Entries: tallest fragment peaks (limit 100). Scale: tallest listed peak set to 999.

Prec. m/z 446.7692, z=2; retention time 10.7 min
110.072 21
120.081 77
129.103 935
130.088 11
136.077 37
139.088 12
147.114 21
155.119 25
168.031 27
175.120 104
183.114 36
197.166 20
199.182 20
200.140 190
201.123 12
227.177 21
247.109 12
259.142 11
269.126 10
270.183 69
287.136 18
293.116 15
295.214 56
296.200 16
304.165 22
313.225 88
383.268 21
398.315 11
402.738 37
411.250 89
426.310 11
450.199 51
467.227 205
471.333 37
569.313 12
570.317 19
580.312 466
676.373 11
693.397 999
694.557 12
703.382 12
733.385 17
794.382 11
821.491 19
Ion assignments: 175.12 -> y1 +R, 304.17 -> y2 +E, 467.23 -> y3 +Y, 580.31 -> y4 +I, 693.40 -> y5 +L, 821.49 -> y6 +K, 411.25 -> y6++, 200.14 -> b2 +AK, 313.23 -> b3 +L, 426.31 -> b4 +I, 287.14 -> y2-NH3, 450.20 -> y3-NH3, 676.37 -> y5-NH3, 402.74 -> y6-NH3++, 183.11 -> b2-NH3, 295.21 -> b3-H2O, 296.20 -> b3-NH3, 398.32 -> a4, 199.18 -> int. LI-CO, 227.18 -> int. LI, 293.12 -> int. YE, 136.08 -> Imm-Y
Sequence: AKLIYER
Estimated probability: 99%
Next best: -
Intensity explained: 64%
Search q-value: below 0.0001
Organism: Acididesulfobacillus acetoxydans
Order not shown by the fragments: none

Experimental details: Organism: Acididesulfobacillus acetoxydans. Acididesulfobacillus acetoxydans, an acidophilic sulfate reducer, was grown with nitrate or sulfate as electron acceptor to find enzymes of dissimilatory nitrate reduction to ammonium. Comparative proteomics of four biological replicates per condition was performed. Sample details: strain: DSM 29876; material: cells; medium: anoxic basal medium with glycerol and yeast extract; time: mid-exponential phase; treatment: sulfate as electron acceptor (20 mM sulfate). Cleaved with trypsin. The instrument in this experiment was Orbitrap Exploris 480; ions were fragmented by HCD.